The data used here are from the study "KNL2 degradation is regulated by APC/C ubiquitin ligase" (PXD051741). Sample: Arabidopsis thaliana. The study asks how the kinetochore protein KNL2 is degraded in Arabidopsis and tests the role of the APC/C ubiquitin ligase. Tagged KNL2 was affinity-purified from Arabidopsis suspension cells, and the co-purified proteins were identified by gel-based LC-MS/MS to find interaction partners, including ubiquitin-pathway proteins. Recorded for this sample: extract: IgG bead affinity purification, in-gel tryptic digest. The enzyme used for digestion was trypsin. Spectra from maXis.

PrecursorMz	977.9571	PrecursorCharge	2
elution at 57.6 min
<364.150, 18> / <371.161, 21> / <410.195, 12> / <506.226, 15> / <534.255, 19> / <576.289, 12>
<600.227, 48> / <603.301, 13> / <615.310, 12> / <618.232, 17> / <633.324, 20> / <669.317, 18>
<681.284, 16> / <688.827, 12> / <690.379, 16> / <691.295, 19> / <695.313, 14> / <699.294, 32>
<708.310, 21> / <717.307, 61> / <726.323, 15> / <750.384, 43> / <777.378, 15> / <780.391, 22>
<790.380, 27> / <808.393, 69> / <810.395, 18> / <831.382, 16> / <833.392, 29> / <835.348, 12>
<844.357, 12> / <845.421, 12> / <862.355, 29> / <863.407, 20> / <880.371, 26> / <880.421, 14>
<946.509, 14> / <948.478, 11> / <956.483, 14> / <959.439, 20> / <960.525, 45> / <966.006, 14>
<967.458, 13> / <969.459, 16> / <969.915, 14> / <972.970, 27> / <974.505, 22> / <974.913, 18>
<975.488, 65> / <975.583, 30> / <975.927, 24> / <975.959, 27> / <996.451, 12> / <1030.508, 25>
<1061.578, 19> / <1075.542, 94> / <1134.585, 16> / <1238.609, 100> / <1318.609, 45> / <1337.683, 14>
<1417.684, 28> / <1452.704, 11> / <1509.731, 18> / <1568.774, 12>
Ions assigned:
750.384,y6
1075.542,y9
1238.609,y10
1337.683,y11
1452.704,y12
1509.731,y13
618.232,b7
717.307,b8
880.371,b9
810.395,y15-H2O^2
371.161,b4-H2O
600.227,b7-H2O
699.294,b8-H2O
862.355,b9-H2O
Peptide: ETSAGGDVYPVEPFFDPK
Posterior probability: 90%
Chemical formula: C90H127N19O30
Calculated monoisotopic mass: 1953.8996 Da
Share of listed intensity explained: 34%
Bonds covered: 6 of 17
Observed mass: 1953.900 Da
Residues the ladder does not order: E1-G5, P10-E12, P13-K18